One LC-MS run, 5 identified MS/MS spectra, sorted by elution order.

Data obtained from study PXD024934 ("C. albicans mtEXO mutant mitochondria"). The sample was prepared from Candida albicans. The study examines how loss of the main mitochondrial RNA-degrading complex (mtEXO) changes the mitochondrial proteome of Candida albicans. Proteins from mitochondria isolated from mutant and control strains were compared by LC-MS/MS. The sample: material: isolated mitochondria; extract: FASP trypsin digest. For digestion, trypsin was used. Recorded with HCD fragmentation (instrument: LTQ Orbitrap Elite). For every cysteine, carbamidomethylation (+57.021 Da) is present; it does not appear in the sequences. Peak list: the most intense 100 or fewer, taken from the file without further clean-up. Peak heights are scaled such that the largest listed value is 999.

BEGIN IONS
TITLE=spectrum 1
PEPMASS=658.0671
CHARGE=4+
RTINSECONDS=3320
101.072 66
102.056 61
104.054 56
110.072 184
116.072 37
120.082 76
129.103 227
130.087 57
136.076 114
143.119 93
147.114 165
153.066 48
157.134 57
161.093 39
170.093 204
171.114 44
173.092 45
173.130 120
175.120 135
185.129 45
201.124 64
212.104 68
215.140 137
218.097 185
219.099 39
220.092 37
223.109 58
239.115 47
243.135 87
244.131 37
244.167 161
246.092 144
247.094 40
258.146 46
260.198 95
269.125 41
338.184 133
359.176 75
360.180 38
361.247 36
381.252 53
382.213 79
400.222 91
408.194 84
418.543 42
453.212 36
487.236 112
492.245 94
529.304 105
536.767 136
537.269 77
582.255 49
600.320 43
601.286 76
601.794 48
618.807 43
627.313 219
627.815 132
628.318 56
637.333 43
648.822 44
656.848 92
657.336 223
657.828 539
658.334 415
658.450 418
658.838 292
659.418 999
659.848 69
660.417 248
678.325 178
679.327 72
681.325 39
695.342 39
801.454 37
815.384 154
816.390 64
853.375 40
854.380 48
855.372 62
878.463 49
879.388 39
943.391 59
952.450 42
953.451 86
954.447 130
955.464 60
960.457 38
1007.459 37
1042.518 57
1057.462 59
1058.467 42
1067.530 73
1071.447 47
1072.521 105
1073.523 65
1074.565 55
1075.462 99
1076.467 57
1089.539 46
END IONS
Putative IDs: {"SYVHLSDESGISTPNSTTSHPSTPK": 0.90}
Share of listed intensity explained: 21%
Protein: Autophagy-related protein 33 (CAALFM_C210170CA, A0A1D8PIN1)
Annotated peaks: y1-H2O (129.10), y12^2+ (627.31), imm H (110.07), y1 (147.11), y2 (244.17), y12^2+ iso1 (627.82), imm Y (136.08), b4 (487.24), y5 (529.30), b10 (1075.46), imm E (102.06), b10-H2O (1057.46), a2 (223.11), y10 (1042.52), b10 iso1 (1076.47), y1-NH3 (130.09), y12^2+ iso2 (628.32), internal SGI (258.15), b5 (600.32), y12-NH3^2+ (618.81), b10-H2O iso1 (1058.47), y12^3+ (418.54)
Apparently also in the isolation window: NMQDM[Oxidation]VEDYR [z=2] - y1 (175.12), b2 (246.09), y2 (338.18), y3 (453.21), y4 (582.26), y5 (681.33), y7 (943.39), y8 (1071.45)

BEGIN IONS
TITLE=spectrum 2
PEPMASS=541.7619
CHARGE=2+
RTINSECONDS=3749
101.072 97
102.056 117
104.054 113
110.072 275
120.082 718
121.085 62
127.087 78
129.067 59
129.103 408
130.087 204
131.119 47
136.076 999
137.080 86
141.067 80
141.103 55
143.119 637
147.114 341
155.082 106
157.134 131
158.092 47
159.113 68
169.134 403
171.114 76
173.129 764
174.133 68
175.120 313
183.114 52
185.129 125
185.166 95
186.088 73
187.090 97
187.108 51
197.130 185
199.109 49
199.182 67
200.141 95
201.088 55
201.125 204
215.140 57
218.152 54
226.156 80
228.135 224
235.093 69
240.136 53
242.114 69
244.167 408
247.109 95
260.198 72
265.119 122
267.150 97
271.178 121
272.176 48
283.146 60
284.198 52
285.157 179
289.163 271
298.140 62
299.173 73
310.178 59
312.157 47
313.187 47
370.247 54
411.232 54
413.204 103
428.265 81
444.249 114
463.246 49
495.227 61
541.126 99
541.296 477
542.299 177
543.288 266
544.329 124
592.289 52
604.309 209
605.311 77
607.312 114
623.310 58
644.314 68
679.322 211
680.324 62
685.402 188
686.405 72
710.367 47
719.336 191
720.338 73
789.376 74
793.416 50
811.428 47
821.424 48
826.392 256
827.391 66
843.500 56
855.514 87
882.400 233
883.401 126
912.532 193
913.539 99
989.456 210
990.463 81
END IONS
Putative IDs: {"SLYDSLDNR": 0.99}
Share of listed intensity explained: 25%
Protein: Mitochondrial ATPase complex subunit ATP10 (CAALFM_CR08130WA, Q5A390)
Annotated peaks: imm Y (136.08), a2 (173.13), y1 (175.12), y2 (289.16), y7 (882.40), y5 (604.31), b2 (201.13), y6 (719.34), y7 iso1 (883.40), imm Y iso1 (137.08), y5 iso1 (605.31), y6 iso1 (720.34), a2 iso1 (174.13), b2-H2O (183.11), y1-NH3 (158.09)

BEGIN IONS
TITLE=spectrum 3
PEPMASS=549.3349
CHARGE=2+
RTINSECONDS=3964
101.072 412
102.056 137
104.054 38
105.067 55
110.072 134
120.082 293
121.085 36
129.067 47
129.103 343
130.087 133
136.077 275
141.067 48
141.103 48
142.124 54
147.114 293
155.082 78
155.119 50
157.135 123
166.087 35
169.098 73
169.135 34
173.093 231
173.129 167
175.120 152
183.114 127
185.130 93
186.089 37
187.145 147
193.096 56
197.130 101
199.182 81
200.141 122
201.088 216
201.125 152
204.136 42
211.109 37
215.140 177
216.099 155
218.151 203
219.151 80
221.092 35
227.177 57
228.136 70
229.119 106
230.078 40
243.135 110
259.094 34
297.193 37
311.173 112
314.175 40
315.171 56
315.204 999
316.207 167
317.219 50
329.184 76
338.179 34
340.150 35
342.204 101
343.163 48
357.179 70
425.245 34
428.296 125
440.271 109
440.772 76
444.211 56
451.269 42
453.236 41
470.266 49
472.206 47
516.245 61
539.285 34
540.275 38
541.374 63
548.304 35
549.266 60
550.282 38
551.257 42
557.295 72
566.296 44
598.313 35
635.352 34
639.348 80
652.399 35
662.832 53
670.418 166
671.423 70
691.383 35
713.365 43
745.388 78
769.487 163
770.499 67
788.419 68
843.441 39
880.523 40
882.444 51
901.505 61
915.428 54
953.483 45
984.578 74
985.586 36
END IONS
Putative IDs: {"LSQVEIIPAK": 0.99}
Share of listed intensity explained: 49%
Protein: Hmx1p (HMX1, Q5AB97)
Annotated peaks: y3 (315.20), imm Q (101.07), y1-H2O (129.10), y1 (147.11), y2 (218.15), y3 iso1 (316.21), a2 (173.13), y6 (670.42), y7 (769.49), b2 (201.13), imm E (102.06), y1-NH3 (130.09), b2-H2O (183.11), y2-H2O (200.14), b3-H2O (311.17), y8-H2O^2+ (440.27), internal VEI (342.20), b3 (329.18), y8-H2O^2+ iso1 (440.77), y9 (984.58), b5 (557.30), internal QVE (357.18), y6 iso1 (671.42), y5 (541.37), internal SQV (315.17), internal SQVE (444.21), internal QVEI (470.27), b8 (880.52), b5-NH3 (540.28), y3-H2O (297.19), y9 iso1 (985.59), b5-H2O (539.29)

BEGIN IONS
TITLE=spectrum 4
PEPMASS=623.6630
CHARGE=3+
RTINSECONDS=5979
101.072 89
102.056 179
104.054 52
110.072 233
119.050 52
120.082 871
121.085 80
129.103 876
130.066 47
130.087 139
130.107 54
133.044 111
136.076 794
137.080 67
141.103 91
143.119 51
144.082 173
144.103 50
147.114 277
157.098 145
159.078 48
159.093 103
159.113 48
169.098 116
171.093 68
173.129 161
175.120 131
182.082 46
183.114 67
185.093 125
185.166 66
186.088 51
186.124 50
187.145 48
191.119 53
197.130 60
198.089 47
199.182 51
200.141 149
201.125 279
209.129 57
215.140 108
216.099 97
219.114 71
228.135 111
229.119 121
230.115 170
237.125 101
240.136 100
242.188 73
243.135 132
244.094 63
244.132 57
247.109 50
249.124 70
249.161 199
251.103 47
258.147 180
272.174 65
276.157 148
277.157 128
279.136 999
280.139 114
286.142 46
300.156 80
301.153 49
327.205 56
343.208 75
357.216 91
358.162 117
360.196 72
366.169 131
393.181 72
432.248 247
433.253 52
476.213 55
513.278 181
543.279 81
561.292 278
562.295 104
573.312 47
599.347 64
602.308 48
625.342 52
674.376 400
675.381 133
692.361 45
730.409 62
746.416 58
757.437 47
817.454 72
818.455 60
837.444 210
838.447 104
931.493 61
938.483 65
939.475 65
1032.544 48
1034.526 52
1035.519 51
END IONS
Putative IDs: {"LKDIEFANTYLEGVEK": 0.99}
Share of listed intensity explained: 47%
Protein: Obg-like ATPase 1 (YBN5, A0A1D8PDE8)
Annotated peaks: y1-H2O (129.10), imm F (120.08), imm Y (136.08), y6 (674.38), y5 (561.29), y1 (147.11), y4 (432.25), y7 (837.44), y2-H2O (258.15), imm E (102.06), y2 (276.16), y1-NH3 (130.09), y6 iso1 (675.38), internal DIE (358.16), y5 iso1 (562.30), y7 iso1 (838.45), b3 (357.22), y5-H2O (543.28), internal LEG (300.16), imm F iso1 (121.09), b2 (242.19), b7 (817.45), imm Y iso1 (137.08), y8 (938.48), b5 (599.35), b8 (931.49), b7 iso1 (818.46), b6 (746.42), y1-H2O iso1 (130.11), y4 iso1 (433.25), y9-H2O (1034.53), b9 (1032.54), internal EGV (286.14)

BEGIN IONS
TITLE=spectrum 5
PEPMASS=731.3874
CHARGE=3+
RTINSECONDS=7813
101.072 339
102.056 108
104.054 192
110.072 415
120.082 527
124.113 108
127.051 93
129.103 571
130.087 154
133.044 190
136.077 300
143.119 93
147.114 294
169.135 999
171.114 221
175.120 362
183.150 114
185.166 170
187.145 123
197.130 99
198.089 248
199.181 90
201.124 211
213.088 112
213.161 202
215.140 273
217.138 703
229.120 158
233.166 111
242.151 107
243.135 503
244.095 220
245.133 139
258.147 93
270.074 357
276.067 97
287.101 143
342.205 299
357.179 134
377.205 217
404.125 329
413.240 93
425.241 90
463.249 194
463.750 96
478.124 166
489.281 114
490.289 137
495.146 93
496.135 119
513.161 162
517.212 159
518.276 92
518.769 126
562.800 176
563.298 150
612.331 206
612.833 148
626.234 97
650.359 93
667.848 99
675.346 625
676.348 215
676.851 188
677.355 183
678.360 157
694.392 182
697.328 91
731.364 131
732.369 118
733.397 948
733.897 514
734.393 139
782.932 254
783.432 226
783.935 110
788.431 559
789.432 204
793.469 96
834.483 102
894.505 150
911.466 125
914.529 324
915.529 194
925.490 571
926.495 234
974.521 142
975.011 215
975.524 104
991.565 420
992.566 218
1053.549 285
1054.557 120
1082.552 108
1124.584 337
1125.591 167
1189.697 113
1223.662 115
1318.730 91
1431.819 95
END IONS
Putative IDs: {"LMCDQILEFKPDLVITEK": 0.99}
Share of listed intensity explained: 22%
Protein: T-complex protein 1 subunit gamma (CCT3, Q5AK16)
Annotated peaks: a2 (217.14), y1-H2O (129.10), imm F (120.08), imm Q (101.07), y8 (914.53), y1 (147.11), y3 (377.21), y8 iso1 (915.53), imm M (104.05), imm C(cam) (133.04), y1-NH3 (130.09), y15^2+ (894.51), y16^2+ (974.52), b2 (245.13), y4 (490.29), y10 (1189.70), imm E (102.06), y12 (1431.82), y2-H2O (258.15), y11 (1318.73)